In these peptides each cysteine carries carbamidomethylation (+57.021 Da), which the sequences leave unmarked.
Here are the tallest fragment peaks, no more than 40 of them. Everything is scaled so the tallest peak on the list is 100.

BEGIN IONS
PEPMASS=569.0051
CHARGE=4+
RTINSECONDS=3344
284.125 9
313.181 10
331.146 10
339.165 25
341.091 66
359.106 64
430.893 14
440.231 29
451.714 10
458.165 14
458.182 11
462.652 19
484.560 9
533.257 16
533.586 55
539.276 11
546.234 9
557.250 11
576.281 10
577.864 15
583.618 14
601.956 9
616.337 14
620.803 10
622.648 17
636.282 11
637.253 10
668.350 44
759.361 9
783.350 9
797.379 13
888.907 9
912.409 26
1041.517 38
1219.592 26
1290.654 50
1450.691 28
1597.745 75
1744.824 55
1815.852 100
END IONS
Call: (-17.03)-QSCVAFFCHLKDEVEQHR - 99%
Modifications: cyclisation to pyroglutamate on the N-terminus | Chemical formula: C98H145N29O30S2 | Theoretical neutral mass: 2272.0154 Da | Share of listed intensity explained: 61% | Cleavages seen: 10 of 17 | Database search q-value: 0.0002 | Precursor neutral mass: 2271.991 Da | Residues whose order the peaks leave open: Q1-C3, H9-K11, V14-E15, Q16-R18
Matched peaks: 440.231 (y3), 668.350 (y5), 797.379 (y6), 912.409 (y7), 1290.654 (y10), 430.893 (y10+++), 1450.691 (y11), 1597.745 (y12), 533.257 (y12+++), 1744.824 (y13), 1815.852 (y14), 359.106 (b3), 458.165 (b4), 341.091 (b3-H2O), 539.276 (internal-CHLK)

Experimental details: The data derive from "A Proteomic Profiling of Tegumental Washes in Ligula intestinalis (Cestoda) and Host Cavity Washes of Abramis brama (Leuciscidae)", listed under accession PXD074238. Sample conditions: extract: PBS wash with protease inhibitors. Protease: trypsin. Tandem mass spectra were obtained on timsTOF Pro.